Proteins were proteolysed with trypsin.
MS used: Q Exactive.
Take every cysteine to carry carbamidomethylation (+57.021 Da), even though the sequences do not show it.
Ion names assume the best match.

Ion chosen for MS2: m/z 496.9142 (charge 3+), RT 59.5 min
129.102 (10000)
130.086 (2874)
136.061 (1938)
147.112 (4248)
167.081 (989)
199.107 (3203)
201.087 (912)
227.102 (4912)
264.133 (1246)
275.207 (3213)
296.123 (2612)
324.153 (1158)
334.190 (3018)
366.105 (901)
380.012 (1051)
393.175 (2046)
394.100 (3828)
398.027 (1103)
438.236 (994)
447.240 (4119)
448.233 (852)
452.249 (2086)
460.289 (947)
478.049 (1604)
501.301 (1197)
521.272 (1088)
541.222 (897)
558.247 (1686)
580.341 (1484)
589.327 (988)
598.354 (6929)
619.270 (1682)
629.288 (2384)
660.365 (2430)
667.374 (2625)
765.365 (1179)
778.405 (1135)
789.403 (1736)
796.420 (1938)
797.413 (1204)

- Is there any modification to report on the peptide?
  No reportable modification.

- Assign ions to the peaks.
  147.112 y1 +K, 275.207 y2 +K, 460.289 y4 +AN, 589.327 y5 +E, 660.365 y6 +A, 789.403 y7 +E, 558.247 b5, 629.288 b6 +A, 129.102 y1-H2O, 130.086 y1-NH3, 521.272 y10-H2O++, 227.102 b2-NH3, 541.222 b5-NH3

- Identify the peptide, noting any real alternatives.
  KDDAQAAEAEANKK, very strong, 99%

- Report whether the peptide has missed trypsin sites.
  It contains 2, located after K1 and K13.

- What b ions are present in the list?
  b5 and b6.

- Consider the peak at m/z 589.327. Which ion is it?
  That's y5 at m/z 589.327, in other words the last 5 residues (EANKK), charge 1+.